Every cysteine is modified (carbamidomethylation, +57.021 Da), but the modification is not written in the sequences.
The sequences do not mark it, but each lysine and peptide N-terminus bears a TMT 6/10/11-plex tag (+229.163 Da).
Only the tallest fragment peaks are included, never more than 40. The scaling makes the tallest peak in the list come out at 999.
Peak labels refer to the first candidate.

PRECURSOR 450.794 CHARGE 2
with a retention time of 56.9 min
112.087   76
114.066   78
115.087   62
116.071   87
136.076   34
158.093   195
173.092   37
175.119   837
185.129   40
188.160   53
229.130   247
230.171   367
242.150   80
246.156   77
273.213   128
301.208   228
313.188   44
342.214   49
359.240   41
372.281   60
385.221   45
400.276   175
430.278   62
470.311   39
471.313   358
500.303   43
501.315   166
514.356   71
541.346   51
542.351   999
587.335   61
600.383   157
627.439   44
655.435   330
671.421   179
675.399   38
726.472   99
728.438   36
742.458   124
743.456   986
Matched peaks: y1 at 175.119 | y2 at 246.156 | y3 at 359.240 | y4 at 430.278 | y5 at 501.315 | y6 at 600.383 | b1 at 301.208 | b2 at 400.276 | b3 at 471.313 | b4 at 542.351 | b5 at 655.435 | b6 at 726.472 | y1-NH3 at 158.093 | y2-NH3 at 229.130 | y3-NH3 at 342.214 | a1 at 273.213 | a2 at 372.281 | a4 at 514.356 | a5 at 627.439 | int AI at 185.129 | int VAA at 242.150 | immonium R-NH3 at 112.087 | intact tag at 230.171
Call: AVAAIAR
P(correct): 99%
Molecular formula: C37[13C]4H74N11[15N]O10
Theoretical neutral mass: 899.5755 Da
Bond coverage: 6 of 6
Species: Synechococcus elongatus
Precursor neutral mass: 899.573 Da
Residues the ladder does not order: none

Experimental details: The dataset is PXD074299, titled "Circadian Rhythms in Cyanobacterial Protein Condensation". Species: Synechococcus elongatus PCC 7942 = FACHB-805. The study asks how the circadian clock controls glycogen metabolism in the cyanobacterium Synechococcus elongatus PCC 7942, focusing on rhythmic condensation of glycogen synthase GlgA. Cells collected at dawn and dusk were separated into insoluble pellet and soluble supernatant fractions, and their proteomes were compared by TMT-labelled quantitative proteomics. Sample details: strain: PCC 7942; time: dusk; extract: soluble supernatant fraction. Digestion was done with trypsin. Acquisition details: instrument Orbitrap Fusion Lumos, fragmentation HCD.